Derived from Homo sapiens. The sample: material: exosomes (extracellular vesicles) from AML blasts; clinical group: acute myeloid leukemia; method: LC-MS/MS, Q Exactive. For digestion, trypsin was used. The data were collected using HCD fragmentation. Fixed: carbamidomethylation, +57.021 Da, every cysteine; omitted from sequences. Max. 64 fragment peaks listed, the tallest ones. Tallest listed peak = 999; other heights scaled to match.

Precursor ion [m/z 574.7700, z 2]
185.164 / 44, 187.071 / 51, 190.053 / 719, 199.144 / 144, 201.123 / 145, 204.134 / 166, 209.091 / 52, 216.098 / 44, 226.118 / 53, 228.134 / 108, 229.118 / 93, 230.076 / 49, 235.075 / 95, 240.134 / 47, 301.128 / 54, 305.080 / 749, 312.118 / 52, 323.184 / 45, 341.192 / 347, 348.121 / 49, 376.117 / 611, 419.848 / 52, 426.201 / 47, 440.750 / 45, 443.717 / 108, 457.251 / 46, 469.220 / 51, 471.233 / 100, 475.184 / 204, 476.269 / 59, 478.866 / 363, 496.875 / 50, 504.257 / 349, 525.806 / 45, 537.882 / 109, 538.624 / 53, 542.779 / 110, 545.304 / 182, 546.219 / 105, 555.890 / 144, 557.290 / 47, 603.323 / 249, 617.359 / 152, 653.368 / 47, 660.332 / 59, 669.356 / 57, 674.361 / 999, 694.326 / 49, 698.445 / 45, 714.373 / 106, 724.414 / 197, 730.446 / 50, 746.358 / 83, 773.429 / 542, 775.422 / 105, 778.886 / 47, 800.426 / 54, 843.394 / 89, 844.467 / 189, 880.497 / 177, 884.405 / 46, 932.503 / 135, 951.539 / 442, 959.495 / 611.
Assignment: [Acetyl]-M[Oxidation]DAVAVYHGK, 90%
Chemical formula: C50H77N13O16S
Protein: SH2 domain-containing protein 1A (SH2D1A, O60880)
Position in protein: 1-10
Protein's organism: Homo sapiens
Measured neutral mass: 1147.525 Da
Stretches of unproven order: G9-K10
Annotation:
  674.36 y6+
  305.08 b2+
  190.05 b1+
  959.50 y9+
  376.12 b3+
  773.43 y7+
  504.26 y4+
  341.19 y3+
  603.32 y5+
  475.18 b4+
  844.47 y8+
  204.13 y2+
  546.22 b5+
  471.23 internal-AVYH
  301.13 internal-YH
  312.12 b3-CH4SO+
  187.07 internal-DA
  348.12 a3+
  323.18 y3-H2O+